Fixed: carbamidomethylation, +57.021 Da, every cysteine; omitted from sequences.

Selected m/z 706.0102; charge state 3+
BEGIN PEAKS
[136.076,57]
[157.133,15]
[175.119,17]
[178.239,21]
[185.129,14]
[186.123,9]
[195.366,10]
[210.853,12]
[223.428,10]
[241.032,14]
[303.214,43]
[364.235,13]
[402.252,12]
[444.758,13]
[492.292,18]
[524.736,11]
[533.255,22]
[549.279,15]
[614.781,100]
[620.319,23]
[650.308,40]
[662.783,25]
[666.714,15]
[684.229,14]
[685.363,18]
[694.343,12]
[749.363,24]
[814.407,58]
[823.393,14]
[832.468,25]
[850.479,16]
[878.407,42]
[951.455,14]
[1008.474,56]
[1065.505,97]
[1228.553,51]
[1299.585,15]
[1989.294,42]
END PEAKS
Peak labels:
| m/z | ion |
|---|---|
| 814.41 | y7-CH4SO |
| 878.41 | y7 |
| 832.47 | b8-H2O |
| 749.36 | y6 |
| 620.32 | y5 |
| 685.36 | y6-CH4SO |
| 492.29 | b4 |
| 175.12 | y1 |
| 850.48 | b8 |
| 549.28 | y4 |
| 364.24 | b3 |
Suggested sequence: LIHQLSASMEQEEAM[Oxidation]INR - confident
PTMs: oxidation on M15
Monoisotopic mass: 2115.0089 Da
Precursor error: -0.0 ppm
Intensity explained: 26%
Precursor neutral mass: 2115.009 Da
Order not shown by the fragments: L1-H3, L5-S8, M9-Q11, M15-N17

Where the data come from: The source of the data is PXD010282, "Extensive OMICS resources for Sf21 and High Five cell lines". Organisms in this study: Spodoptera frugiperda and Trichoplusia ni. The sample: strain: High Five; material: cells; extract: tryptic peptides, high pH reversed-phase prefractionated; method: MaxQuant Andromeda peak list, HCD FTMS. Peptides were generated by digestion with trypsin. Fragment peaks have been charge-reduced to 1+ wherever their charge could be determined.